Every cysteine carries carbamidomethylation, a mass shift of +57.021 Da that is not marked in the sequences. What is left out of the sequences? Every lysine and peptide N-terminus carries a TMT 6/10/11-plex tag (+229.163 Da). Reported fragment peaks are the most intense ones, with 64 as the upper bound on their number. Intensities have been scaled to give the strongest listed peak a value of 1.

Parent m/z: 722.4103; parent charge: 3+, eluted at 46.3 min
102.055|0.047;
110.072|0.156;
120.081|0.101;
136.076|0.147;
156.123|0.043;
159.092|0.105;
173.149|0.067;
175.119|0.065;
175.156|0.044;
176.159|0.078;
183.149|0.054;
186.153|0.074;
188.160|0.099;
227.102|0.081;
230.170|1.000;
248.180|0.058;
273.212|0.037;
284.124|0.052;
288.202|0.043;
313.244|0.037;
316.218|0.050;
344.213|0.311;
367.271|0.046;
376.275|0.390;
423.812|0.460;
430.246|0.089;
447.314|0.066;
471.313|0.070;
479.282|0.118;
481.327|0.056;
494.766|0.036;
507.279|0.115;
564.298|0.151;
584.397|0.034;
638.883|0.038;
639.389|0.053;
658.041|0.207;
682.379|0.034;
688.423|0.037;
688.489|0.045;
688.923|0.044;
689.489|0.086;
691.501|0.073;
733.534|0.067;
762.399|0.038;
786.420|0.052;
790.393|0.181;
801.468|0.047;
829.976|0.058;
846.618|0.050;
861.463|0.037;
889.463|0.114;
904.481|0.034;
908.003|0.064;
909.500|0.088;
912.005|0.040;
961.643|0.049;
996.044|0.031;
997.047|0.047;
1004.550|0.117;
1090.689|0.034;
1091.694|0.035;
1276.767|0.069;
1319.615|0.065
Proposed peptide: NYGPEVWEDIKK, 0.99
Mods: only the fixed ones
Chemical formula: C92[13C]12H160N19[15N]3O27
Mass error: -2.1 ppm
Residues whose order the peaks leave open: P4-E5
Ion assignments: 102.055 -> imm E | 136.076 -> imm Y | 159.092 -> imm W | 227.102 -> internal-PE | 230.170 -> cleaved tag | 284.124 -> internal-GPE | 316.218 -> a1+ | 344.213 -> b1+ | 367.271 -> y2++ | 376.275 -> y1+ | 423.812 -> y3++ | 479.282 -> a2+ | 481.327 -> y4++ | 507.279 -> b2+ | 564.298 -> b3+ | 638.883 -> y6++ | 639.389 -> y6++ isotope | 688.423 -> y7++ | 688.923 -> y7++ isotope | 733.534 -> y2+ | 762.399 -> a5+ | 790.393 -> b5+ | 801.468 -> y9++ | 829.976 -> y10++ | 846.618 -> y3+ | 861.463 -> a6+ | 889.463 -> b6+ | 961.643 -> y4+ | 1090.689 -> y5+ | 1091.694 -> y5+ isotope | 1276.767 -> y6+ | 1319.615 -> b9+

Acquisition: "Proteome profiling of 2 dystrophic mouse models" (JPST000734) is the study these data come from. Organism(s): Mus musculus. Recorded for this sample: strain: C57BL/6 background; material: tibialis anterior muscle; health: mixed: healthy and Duchenne muscular dystrophy models; multiplexed genotypes: wild type, mdx, mdx52 (3 mice each); fraction: IEF fraction 66. For digestion, trypsin was used. Fragmentation by HCD; spectra measured on Q Exactive.